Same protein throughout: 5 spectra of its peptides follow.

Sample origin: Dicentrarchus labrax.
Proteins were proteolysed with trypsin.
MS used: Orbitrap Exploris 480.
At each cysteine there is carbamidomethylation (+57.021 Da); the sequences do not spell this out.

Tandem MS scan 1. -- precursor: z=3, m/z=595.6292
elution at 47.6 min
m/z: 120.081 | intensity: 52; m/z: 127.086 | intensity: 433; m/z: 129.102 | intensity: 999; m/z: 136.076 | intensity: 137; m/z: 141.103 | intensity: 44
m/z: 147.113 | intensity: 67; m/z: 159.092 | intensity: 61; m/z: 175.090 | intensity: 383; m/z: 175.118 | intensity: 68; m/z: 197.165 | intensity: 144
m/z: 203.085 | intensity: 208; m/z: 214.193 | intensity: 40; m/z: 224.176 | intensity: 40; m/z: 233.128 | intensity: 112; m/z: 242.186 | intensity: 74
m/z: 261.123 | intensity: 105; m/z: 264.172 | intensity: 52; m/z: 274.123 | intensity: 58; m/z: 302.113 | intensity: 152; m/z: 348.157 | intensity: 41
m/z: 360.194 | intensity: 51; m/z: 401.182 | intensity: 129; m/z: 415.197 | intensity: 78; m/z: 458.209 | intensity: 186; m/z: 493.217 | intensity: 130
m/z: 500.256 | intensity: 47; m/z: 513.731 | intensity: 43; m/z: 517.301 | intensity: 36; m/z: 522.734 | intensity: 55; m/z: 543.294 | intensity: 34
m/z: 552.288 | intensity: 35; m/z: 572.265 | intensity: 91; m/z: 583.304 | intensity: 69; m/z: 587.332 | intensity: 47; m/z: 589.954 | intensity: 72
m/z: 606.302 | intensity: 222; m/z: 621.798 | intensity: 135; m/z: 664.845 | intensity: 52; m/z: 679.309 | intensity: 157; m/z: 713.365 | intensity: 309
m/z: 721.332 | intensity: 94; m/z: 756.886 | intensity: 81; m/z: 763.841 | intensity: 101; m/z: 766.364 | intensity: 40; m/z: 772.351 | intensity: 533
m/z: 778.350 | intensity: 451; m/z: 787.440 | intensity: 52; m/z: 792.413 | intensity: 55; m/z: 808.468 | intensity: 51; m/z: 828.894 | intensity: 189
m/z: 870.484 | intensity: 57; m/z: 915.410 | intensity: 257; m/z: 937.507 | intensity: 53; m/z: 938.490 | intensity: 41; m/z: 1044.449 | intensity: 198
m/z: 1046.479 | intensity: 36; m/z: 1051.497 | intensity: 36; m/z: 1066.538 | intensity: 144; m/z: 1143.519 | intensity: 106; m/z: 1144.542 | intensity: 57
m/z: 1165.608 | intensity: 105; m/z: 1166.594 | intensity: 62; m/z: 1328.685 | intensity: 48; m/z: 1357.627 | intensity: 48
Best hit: KIWDVVEHGDIGCTR
ID confidence: confident
Peak assignments: y(1) at 175.118; y(4) at 493.217; y(5) at 606.302; y(6) at 721.332; y(7) at 778.350; y(8) at 915.410; y(8)++ at 458.209; y(9) at 1044.449; y(9)++ at 522.734; y(10) at 1143.519; y(10)++ at 572.265; y(11)++ at 621.798; y(12) at 1357.627; y(12)++ at 679.309; y(13)++ at 772.351; y(14)++ at 828.894; b(2) at 242.186; b(4) at 543.294; b(7) at 870.484; y(9)-H2O++ at 513.731; y(13)-NH3++ at 763.841; b(2)-H2O at 224.176; a(2) at 214.193; prec-NH3+++ at 589.954; WD internal at 302.113; WDV internal at 401.182; IWD internal at 415.197; immonium W at 159.092
Probable second peptide in the scan: AMASPYVEEYKEQLK (3+), giving y(1) at 147.113; b(2) at 203.085; b(3) at 274.123; y(4) at 517.301; y(8) at 1066.538; y(9) at 1165.608

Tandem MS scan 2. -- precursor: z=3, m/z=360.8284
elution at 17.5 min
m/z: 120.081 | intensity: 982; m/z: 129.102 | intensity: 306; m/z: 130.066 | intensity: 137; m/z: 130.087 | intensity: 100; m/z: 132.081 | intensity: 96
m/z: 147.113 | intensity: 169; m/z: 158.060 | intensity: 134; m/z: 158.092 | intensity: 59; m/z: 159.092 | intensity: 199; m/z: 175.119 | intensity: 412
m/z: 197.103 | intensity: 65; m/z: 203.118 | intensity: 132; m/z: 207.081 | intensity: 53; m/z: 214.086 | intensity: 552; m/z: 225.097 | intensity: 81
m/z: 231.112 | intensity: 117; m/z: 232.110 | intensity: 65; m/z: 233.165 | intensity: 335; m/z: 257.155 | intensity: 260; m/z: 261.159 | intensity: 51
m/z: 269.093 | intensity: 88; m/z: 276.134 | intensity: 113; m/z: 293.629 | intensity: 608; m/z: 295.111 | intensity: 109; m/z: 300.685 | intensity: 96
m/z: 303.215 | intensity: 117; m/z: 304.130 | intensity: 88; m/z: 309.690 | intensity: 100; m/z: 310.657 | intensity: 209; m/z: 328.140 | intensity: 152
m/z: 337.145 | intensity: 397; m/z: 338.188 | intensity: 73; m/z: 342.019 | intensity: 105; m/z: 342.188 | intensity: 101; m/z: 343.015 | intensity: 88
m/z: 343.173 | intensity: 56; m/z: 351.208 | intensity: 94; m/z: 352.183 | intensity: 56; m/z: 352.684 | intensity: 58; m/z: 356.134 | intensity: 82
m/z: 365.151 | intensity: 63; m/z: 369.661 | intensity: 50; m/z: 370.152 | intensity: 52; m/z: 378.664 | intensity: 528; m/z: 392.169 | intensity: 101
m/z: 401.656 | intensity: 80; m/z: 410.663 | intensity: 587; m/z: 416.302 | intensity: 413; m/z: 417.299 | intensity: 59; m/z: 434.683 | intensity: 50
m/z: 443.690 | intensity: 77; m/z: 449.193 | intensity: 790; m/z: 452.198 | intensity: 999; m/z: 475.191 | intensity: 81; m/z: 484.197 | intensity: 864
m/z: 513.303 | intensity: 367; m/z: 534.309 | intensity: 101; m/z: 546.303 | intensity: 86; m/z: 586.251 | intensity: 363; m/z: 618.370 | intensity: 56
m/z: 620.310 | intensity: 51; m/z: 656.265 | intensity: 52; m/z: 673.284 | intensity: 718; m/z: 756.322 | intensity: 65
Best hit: LFM(+15.99)SHGGCR
ID confidence: confident
Peak assignments: y(1) at 175.119; y(3) at 392.169; y(4) at 449.193; y(4)++ at 225.097; y(5) at 586.251; y(5)++ at 293.629; y(6) at 673.284; y(6)++ at 337.145; y(7)++ at 410.663; y(8)++ at 484.197; b(2) at 261.159; y(1)-NH3 at 158.092; y(6)-H2O++ at 328.140; y(7)-CH4SO at 756.322; y(7)-CH4SO++ at 378.664; y(7)-H2O++ at 401.656; y(8)-CH4SO++ at 452.198; y(8)-H2O++ at 475.191; a(2) at 233.165; FM(+15.99) internal at 295.111; immonium F at 120.081

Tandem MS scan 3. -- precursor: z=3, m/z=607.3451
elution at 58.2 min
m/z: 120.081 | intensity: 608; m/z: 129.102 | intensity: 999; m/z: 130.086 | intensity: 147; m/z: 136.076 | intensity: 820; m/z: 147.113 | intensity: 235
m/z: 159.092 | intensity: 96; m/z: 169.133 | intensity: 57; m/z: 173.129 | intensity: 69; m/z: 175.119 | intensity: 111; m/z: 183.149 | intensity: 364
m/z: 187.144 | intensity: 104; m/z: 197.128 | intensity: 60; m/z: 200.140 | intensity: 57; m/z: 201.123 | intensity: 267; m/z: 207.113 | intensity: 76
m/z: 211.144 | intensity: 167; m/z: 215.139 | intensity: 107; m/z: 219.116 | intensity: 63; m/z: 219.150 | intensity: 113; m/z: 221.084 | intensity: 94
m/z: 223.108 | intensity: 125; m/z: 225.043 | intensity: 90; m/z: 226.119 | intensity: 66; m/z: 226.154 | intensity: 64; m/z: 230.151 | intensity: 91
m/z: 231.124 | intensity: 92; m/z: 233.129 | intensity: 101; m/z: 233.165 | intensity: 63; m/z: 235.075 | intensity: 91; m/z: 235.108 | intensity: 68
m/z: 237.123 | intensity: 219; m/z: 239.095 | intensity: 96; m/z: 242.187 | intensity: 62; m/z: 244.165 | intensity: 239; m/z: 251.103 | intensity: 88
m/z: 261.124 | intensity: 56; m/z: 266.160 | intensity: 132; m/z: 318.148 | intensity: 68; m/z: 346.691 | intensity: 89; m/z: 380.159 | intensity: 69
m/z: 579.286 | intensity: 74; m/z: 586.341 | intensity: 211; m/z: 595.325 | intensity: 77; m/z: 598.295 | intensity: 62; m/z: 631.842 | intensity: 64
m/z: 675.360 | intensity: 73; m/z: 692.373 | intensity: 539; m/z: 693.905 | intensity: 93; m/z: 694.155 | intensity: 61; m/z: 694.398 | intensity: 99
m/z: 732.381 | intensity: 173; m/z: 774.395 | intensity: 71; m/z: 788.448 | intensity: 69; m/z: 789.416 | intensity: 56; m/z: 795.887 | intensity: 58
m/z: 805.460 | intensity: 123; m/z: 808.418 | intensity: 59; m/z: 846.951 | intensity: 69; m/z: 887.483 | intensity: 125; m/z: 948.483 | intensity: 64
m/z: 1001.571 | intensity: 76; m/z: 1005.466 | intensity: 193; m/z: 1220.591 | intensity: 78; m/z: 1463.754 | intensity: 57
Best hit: KHFFVDLKLPYSVAR
ID confidence: confident
Peak assignments: y(1) at 175.119; y(5) at 595.325; y(6) at 692.373; y(6)++ at 346.691; y(7) at 805.460; b(2) at 266.160; b(6) at 774.395; b(7) at 887.483; immonium F at 120.081; immonium Y at 136.076

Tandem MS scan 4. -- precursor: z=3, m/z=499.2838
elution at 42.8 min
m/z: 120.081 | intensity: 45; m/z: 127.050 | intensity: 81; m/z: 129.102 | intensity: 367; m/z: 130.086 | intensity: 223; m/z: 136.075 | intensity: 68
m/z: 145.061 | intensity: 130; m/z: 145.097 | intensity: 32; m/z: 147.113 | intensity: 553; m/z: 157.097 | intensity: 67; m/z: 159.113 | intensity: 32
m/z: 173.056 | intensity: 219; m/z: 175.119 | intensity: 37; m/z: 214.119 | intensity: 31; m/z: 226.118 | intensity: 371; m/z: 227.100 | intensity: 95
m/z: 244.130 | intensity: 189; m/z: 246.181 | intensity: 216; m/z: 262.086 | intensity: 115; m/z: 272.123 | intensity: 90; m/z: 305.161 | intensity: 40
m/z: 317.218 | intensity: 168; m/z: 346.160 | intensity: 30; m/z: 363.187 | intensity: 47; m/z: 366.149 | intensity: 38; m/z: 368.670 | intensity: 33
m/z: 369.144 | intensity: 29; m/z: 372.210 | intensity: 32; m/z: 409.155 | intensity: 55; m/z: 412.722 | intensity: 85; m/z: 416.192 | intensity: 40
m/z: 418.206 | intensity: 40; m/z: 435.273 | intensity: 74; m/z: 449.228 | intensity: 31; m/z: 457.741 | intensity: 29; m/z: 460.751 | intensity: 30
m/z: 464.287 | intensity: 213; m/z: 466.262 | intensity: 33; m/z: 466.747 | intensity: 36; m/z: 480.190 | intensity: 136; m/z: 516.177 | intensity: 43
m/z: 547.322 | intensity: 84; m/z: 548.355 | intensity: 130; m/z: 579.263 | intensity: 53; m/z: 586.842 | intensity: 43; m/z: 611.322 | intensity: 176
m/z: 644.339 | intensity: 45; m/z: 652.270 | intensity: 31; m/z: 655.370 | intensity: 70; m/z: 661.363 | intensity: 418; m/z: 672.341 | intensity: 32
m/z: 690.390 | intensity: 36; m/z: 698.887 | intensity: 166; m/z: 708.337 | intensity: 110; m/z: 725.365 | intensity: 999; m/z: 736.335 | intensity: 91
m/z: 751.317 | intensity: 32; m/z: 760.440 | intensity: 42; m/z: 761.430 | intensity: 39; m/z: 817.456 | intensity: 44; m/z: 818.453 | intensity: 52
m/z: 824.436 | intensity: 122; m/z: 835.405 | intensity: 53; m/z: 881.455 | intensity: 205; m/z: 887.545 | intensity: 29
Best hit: VSHREPEILIFR
ID confidence: confident
Peak assignments: y(1) at 175.119; y(3) at 435.273; y(4) at 548.355; y(9)++ at 586.842; y(10)++ at 655.370; y(11)++ at 698.887; y(11)+++ at 466.262; b(5)++ at 305.161; b(7) at 835.405; b(7)++ at 418.206; b(11)++ at 661.363; a(2) at 159.113; immonium F at 120.081

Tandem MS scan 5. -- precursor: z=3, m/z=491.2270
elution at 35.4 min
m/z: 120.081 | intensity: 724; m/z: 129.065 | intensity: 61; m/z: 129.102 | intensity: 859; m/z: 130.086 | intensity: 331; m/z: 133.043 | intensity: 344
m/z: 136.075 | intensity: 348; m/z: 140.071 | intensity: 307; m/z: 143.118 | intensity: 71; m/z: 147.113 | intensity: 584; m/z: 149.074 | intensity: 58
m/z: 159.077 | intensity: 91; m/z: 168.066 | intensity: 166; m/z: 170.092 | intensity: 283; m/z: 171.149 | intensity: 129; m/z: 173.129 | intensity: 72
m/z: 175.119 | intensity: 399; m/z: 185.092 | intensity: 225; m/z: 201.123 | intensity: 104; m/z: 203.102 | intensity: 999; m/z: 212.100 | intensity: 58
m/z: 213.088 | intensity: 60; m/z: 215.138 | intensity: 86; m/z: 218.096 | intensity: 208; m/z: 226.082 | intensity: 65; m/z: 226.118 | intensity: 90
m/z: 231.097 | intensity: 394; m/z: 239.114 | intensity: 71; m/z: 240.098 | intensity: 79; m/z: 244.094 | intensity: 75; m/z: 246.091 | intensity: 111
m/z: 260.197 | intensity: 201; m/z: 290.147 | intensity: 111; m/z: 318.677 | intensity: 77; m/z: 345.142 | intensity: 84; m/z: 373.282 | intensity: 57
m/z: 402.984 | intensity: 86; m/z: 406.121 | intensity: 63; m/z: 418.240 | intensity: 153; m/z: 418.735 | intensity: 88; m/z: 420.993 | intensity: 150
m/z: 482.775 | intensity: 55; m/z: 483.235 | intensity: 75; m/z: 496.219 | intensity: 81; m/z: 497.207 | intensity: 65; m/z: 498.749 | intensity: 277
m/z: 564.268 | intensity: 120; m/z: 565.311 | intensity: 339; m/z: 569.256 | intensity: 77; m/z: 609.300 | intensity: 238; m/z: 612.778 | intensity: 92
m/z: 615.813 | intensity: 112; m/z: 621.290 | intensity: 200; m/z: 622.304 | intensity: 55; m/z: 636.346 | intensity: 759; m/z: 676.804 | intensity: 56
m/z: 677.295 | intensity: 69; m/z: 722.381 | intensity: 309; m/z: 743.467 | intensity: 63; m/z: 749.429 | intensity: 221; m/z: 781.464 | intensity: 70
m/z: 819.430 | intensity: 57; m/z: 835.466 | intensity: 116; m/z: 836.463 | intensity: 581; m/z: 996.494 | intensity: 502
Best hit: TENMCSIAFKDR
ID confidence: confident
Peak assignments: y(1) at 175.119; y(2) at 290.147; y(3) at 418.240; y(4) at 565.311; y(5) at 636.346; y(5)++ at 318.677; y(6) at 749.429; y(7) at 836.463; y(7)++ at 418.735; y(8) at 996.494; y(8)++ at 498.749; y(9)++ at 564.268; y(10)++ at 621.290; b(2) at 231.097; b(3) at 345.142; y(7)-NH3 at 819.430; y(10)-NH3++ at 612.778; y(11)-H2O++ at 676.804; y(11)-NH3++ at 677.295; b(2)-H2O at 213.088; a(2) at 203.102; SI-CO internal at 173.129; SI internal at 201.123; NM-CO internal at 218.096; EN-H2O internal at 226.082; EN internal at 244.094; NM internal at 246.091; NMC internal at 406.121; immonium F at 120.081; immonium C(cam) at 133.043

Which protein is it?
Complement component c3b, tandem duplicate 1 (LOC127354096, A0A8C4GSL5).